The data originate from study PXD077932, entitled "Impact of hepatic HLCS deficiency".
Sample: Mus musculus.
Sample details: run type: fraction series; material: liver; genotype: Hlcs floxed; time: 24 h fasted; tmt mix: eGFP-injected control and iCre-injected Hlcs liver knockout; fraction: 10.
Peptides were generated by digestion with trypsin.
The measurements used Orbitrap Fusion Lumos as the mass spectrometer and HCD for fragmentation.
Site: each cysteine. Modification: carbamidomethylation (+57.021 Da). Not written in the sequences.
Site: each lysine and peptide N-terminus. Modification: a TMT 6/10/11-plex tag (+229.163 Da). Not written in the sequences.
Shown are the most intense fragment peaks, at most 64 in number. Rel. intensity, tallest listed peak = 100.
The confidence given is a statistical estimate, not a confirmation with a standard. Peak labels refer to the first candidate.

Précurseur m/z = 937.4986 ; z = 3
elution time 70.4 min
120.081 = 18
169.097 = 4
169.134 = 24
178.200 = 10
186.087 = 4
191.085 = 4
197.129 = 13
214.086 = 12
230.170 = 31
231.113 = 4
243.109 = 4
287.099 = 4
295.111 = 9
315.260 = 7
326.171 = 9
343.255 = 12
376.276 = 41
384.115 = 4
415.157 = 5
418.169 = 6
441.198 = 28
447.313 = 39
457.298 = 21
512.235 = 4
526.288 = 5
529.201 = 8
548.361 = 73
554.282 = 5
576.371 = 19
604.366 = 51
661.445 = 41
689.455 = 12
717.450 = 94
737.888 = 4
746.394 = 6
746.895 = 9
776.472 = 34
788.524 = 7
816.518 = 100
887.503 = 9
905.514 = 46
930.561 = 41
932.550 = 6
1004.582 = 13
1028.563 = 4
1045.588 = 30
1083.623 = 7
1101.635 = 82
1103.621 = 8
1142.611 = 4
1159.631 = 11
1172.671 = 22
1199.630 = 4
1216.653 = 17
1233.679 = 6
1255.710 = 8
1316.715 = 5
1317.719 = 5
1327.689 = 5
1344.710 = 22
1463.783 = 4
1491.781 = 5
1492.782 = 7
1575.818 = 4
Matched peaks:
* 376.276 = y1
* 447.313 = y2
* 548.361 = y3
* 661.445 = y4
* 776.472 = y5
* 905.514 = y6
* 1004.582 = y7
* 1101.635 = y8
* 1172.671 = y9
* 343.255 = b1
* 457.298 = b2
* 604.366 = b3
* 717.450 = b4
* 816.518 = b5
* 930.561 = b6
* 1045.588 = b7
* 1159.631 = b9
* 1216.653 = b10
* 1344.710 = b11
* 1491.781 = b12
* 887.503 = y6-18
* 1083.623 = y8-18
* 1255.710 = y10-64
* 1028.563 = b7-17
* 1142.611 = b9-17
* 1199.630 = b10-17
* 1327.689 = b11-17
* 315.260 = a1
* 576.371 = a3
* 689.455 = a4
* 788.524 = a5
* 1316.715 = a11
* 1463.783 = a12
* 169.097 = int. AP
* 169.134 = int. PV-28
* 186.087 = int. GQ
* 197.129 = int. PV
* 243.109 = int. GGQ
* 287.099 = int. NN(+0.98)G
* 295.111 = int. FM(+15.99)
* 326.171 = int. PVE
* 441.198 = int. PVED
* 554.282 = int. PVEDI
* 120.081 = F immonium
* 230.170 = cleaved tag
* 1317.719 = a11+i
* 1492.782 = b12+i
Candidate peptides:
1. INFLVNN(+0.98)GGGQFM(+15.99)APVEDITAK [0.99]
Mods: deamidation on N7 and oxidation on M13
Monoisotopic mass: 2809.4726 Da
Precursor error: +0.5 ppm
Matched intensity: 91%
Source protein: Peroxisomal trans-2-enoyl-CoA reductase (Pecr, Q99MZ7)